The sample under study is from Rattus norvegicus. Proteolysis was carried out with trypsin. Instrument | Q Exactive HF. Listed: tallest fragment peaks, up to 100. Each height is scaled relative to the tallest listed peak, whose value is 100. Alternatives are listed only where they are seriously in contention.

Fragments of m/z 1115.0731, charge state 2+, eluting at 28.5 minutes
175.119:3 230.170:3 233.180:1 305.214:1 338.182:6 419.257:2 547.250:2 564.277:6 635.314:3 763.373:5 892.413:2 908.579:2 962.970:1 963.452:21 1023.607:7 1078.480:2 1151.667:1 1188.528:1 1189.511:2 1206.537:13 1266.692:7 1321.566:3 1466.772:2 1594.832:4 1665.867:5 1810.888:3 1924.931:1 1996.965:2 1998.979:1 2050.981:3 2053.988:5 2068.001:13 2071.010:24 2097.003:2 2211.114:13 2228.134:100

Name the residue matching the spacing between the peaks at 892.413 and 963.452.
The spacing of 71.039 matches alanine (A), whose residue mass is 71.037.

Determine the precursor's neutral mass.
Take the m/z, subtract 1.00728, multiply what remains by 2, and you get 2228.132 Da.

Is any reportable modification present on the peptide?
Reportable modification: yes; a TMTpro tag on the N-terminus and a TMTpro tag on K3.

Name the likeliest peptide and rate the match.
1. (tmtpro)-NGK(tmtpro)DQDAEQAPEYR | 0.99

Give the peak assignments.
175.12	y1
305.21	cleaved tag
338.18	y2
419.26	b1
547.25	y4-NH3
564.28	y4
635.31	y5
763.37	y6
892.41	y7
908.58	b3
963.45	y8
1023.61	b4
1078.48	y9
1151.67	b5
1188.53	y10-H2O
1189.51	y10-NH3
1206.54	y10
1266.69	b6
1321.57	y11
1466.77	b8
1594.83	b9
1665.87	b10
1810.89	y13

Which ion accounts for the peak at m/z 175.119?
m/z 175.119 represents y1, namely the last residue (R), charge 1+.